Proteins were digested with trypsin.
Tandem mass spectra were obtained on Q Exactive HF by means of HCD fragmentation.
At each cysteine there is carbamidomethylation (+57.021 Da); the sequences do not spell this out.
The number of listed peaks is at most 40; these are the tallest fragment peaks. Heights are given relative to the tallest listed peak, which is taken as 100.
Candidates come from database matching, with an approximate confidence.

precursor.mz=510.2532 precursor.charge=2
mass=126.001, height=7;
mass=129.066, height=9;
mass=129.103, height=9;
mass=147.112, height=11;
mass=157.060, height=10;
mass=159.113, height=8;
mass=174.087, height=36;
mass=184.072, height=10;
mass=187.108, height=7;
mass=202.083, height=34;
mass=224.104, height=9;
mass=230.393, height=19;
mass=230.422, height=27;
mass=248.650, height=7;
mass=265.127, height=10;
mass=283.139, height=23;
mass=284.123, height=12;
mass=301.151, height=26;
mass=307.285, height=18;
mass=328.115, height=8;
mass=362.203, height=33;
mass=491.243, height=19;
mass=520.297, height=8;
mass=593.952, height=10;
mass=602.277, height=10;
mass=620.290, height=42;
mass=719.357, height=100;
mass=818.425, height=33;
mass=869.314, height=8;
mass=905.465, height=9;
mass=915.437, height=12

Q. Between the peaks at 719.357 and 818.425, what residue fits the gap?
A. For a gap of 99.068, the match is valine (V), with residue mass 99.068.

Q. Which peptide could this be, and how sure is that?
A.
#1 NSVVEESQK | 0.99

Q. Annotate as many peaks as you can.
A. 129.10 y1-H2O, 147.11 y1, 159.11 int(SV-CO), 174.09 a2, 184.07 b2-H2O, 187.11 int(SV), 202.08 b2, 283.14 b3-H2O, 284.12 b3-NH3, 301.15 b3, 362.20 y3, 491.24 y4, 602.28 y5-H2O, 620.29 y5, 719.36 y6, 818.43 y7, 905.47 y8

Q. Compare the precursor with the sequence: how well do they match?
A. The calculated m/z comes out at 510.2538, for an error of -1.2 ppm.